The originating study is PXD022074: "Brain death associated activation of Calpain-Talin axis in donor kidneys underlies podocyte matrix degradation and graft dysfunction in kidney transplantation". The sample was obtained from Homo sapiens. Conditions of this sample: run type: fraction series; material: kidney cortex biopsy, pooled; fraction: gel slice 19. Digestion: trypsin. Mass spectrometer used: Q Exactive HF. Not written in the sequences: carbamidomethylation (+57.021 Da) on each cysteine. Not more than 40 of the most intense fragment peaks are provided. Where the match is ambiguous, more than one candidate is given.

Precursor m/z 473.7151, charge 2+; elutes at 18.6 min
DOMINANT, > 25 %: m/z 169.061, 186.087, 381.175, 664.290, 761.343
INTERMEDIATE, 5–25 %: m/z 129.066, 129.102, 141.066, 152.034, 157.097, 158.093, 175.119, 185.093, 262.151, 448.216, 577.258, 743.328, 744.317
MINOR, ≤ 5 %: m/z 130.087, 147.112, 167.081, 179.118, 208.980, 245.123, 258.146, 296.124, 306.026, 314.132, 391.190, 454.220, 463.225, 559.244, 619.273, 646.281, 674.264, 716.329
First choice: GQPSEGESR
Estimated confidence: 99%
Modified residues: none; Calculated mass: 945.4152 Da; Error: +0.5 ppm; Intensity explained: 85%; Cleavages seen: 7 of 8; Observed mass: 945.416 Da; Order taken from the database: G1-Q2
Marked peaks:
- 175.119: y1
- 262.151: y2
- 391.190: y3
- 448.216: y4
- 577.258: y5
- 664.290: y6
- 761.343: y7
- 381.175: y7(2+)
- 186.087: b2
- 245.123: y2-NH3
- 559.244: y5-H2O
- 646.281: y6-H2O
- 743.328: y7-H2O
- 744.317: y7-NH3
- 169.061: b2-NH3
- 158.093: a2
- 157.097: internal-PS-CO
- 167.081: internal-PS-H2O
- 185.093: internal-PS
- 296.124: internal-PSE-H2O
- 314.132: internal-PSE